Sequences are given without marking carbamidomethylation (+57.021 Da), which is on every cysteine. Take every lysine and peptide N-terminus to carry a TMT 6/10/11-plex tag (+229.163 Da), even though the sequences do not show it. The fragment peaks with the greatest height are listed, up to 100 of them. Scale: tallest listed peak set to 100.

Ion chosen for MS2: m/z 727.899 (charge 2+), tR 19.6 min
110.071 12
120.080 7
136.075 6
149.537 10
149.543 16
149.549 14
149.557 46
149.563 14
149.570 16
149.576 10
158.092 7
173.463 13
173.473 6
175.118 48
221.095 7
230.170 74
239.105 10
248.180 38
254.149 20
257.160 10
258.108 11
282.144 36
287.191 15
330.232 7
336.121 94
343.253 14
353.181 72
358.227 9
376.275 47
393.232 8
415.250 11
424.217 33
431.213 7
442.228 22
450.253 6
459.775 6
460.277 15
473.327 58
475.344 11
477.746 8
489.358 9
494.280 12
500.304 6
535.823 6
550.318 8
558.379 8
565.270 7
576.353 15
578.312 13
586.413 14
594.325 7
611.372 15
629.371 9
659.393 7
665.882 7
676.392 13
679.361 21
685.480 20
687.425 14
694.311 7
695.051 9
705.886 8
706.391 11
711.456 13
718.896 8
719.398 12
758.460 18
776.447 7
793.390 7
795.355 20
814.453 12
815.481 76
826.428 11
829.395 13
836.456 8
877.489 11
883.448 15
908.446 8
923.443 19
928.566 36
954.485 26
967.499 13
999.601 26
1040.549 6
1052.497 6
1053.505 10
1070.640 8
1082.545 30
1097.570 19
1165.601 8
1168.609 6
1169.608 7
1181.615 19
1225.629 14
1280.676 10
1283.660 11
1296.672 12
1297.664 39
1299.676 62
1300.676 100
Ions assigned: 120.080 imm F | 136.075 imm Y | 158.092 y1-NH3 | 175.118 y1 | 230.170 whole tag | 257.160 y2-NH3 | 287.191 b1 | 330.232 a2 | 358.227 b2 | 415.250 b3 | 550.318 a4 | 578.312 b4 | 629.371 y6 | 679.361 b5 | 718.896 precursor-H2O 2+ | 719.398 precursor-H2O 2+ 13C | 826.428 b6 | 877.489 y8 | 883.448 b7 | 954.485 b8 | 1040.549 y9 | 1082.545 b9 | 1097.570 y10 | 1168.609 y11 | 1169.608 y11 13C | 1181.615 b10 | 1280.676 b11
Proposed sequence: GAGYTFGAQVVR
Posterior probability: 0.99
Alternative assignments: none
Molecular formula: C63[13C]4H104N17[15N]O18 | Theoretical neutral mass: 1453.7881 Da | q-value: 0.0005 | Organism: Chaetomium thermophilum | Order taken from the database: none

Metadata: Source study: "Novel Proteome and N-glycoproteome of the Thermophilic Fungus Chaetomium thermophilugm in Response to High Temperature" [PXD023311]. The sample was sourced from Thermochaetoides thermophila. The sample: strain: CGMCC 3.17990; material: mycelium; medium: CCM medium; time: 3 days growth; temperature: 30, 50 and 55 °C mixed in one TMT set; fraction: 5. Digest: trypsin. Measured on Q Exactive Plus (HCD).